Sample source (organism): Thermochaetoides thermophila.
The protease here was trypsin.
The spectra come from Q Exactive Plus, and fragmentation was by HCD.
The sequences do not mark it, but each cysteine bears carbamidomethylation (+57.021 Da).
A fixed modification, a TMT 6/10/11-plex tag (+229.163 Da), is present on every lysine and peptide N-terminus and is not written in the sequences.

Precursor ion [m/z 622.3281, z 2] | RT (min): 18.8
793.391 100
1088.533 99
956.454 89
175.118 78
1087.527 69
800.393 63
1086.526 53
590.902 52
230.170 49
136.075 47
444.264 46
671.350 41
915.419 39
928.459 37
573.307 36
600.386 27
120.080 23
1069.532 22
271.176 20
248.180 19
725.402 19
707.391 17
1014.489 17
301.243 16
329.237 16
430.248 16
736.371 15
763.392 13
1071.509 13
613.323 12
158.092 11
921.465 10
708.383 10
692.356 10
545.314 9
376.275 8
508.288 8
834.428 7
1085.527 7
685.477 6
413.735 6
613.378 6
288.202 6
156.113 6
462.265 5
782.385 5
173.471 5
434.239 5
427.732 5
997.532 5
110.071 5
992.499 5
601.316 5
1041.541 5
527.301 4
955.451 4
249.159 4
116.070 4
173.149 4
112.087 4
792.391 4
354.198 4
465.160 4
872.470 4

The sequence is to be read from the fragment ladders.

The precursor is at m/z 622.3281, its charge is 2+, and its neutral mass is 1242.642 Da.

y ladder as read from the C-terminus, with water plus a proton (19.018) as the base:
y1 175.118: +156.100 = R
y2 288.202: +113.084 = L/I
y4 508.288: +220.086 = a mass that would fit G + Y
y5 671.350: +163.062 = Y
y6 800.393: +129.043 = E
y7 915.419: +115.026 = D
From the final y ion to the full peptide (MH+): 328.23 = V with the terminal +229.16

b series | from N-terminus | start H+ (1.007):
b1 329.237: +328.230 = V with the terminal +229.16
b2 444.264: +115.027 = D
b3 573.307: +129.043 = E
b4 736.371: +163.064 = Y
b5 793.391: +57.020 = G
b6 956.454: +163.063 = Y
b7 1069.532: +113.078 = L/I
MH+ minus water minus the last b ion: 156.11 = R

Answer: the peptide is VDEYGYIR, with calculated mass 1242.645 Da. The steps do not tell L from I, so the letters chosen there are not shown by the ladders.

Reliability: 0.99
Assigned peaks:
  793.391 b5
  956.454 b6
  175.118 y1
  800.393 y6
  230.170 whole tag
  136.075 imm Y
  444.264 b2
  671.350 y5
  915.419 y7
  928.459 a6
  573.307 b3
  1069.532 b7
  271.176 y2-NH3
  301.243 a1
  329.237 b1
  736.371 b4
  613.323 p-H2O^2
  158.092 y1-NH3
  545.314 a3
  508.288 y4
  288.202 y2
  782.385 y6-H2O
  434.239 y3-NH3
  1041.541 a7
  112.087 imm R-NH3
  465.160 internal-DEYG